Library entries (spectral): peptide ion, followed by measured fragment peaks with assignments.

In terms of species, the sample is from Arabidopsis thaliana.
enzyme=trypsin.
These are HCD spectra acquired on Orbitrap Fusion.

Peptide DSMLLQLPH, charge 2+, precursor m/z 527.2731
253.129;1000 [y2],
104.053;575 [imm(M)],
316.096;349 [b3-H2O],
607.353;301 [y5],
235.119;284 [y2-H2O],
156.077;267 [y1],
334.106;206 [b3],
366.213;160 [y3],
720.436;158 [y6],
175.071;136 [a2],
86.096;134 [imm(L/I)],
355.233;127 [internal LLQ],
203.066;126 [b2],
217.137;112 [internal ML-CO],
477.244;103 [y4-NH3],
494.271;103 [y4],
242.149;83 [internal LQ],
447.189;78 [b4],
110.071;64 [imm(H)],
245.131;63 [internal ML],
476.260;49 [y4-H2O],
306.111;48 [a3],
288.101;40,
199.180;37 [internal LL-CO],
130.050;35,
101.071;30 [imm(Q)],
227.175;28 [internal LL],
219.080;27 [internal SM],
468.317;26 [internal LLQL],
181.628;26,
851.477;24 [y7],
185.056;24 [b2-H2O],
240.097;23,
481.104;23,
429.178;22 [b4-H2O],
120.081;21,
191.085;18 [internal SM-CO],
572.316;17,
486.272;16 [internal MLLQ],
143.081;16,
172.115;16,
348.204;16 [y3-H2O],
304.182;16 [y5^2],
84.044;15 [imm(Q-NH3)],
367.199;15,
289.085;14,
157.061;14,
419.193;13 [a4],
684.435;13,
358.216;13 [internal MLL],
339.203;12 [internal QLP],
214.155;12 [internal LQ-CO],
560.273;12 [b5],
211.144;11 [internal LP],
703.417;11 [y6-NH3],
156.091;11
Confidence: very high